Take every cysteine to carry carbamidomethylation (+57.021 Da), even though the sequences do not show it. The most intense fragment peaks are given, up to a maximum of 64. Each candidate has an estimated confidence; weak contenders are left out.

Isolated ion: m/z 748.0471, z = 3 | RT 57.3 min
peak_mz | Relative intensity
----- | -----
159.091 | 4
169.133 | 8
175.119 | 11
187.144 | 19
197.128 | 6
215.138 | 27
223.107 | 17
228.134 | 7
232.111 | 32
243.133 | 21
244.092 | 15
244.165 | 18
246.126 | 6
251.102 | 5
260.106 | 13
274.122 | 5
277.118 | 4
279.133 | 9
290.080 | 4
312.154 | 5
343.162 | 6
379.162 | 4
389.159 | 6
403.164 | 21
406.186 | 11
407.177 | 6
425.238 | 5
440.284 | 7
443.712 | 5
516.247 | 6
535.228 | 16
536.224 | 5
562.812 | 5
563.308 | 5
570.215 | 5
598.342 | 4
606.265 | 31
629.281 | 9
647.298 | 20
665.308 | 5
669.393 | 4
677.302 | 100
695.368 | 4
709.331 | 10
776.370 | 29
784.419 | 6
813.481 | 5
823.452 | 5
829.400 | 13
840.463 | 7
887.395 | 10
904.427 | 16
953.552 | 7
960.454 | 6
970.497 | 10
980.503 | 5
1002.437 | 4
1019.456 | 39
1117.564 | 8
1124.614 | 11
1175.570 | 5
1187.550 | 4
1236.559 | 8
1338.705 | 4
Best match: LECLKPVLNGVDQVAAECAR [99%]
Mods: only the fixed ones; Formula: C94H160N28O31S2; Monoisotopic mass: 2241.1246 Da; Precursor error: -2.3 ppm; Bonds covered: 14 of 19; Taxon: Homo sapiens; Neutral mass: 2241.119 Da
Marked peaks:
- 169.133: internal PV-CO
- 175.119: y1
- 197.128: internal PV
- 215.138: a2
- 228.134: internal LN
- 243.133: b2
- 244.092: internal DQ
- 246.126: internal CL-CO
- 274.122: internal CL
- 290.080: internal EC
- 343.162: internal VDQ
- 389.159: y3-NH3
- 403.164: b3
- 406.186: y3
- 443.712: y8-H2O(2+)
- 516.247: b4
- 535.228: y4
- 562.812: b10(2+)
- 563.308: b10(2+) iso1
- 606.265: y5
- 677.302: y6
- 776.370: y7
- 840.463: b7
- 887.395: y8-NH3
- 904.427: y8
- 953.552: b8
- 1002.437: y9-NH3
- 1019.456: y9
- 1124.614: b10
- 1338.705: b12

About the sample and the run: Species of origin: Homo sapiens. Experimental condition: clinical group: rheumatoid arthritis; material: CD14+ monocytes; treatment: tocilizumab; time: 4 months; method: LC-MS/MS Q Exactive. Fragmentation mode: HCD.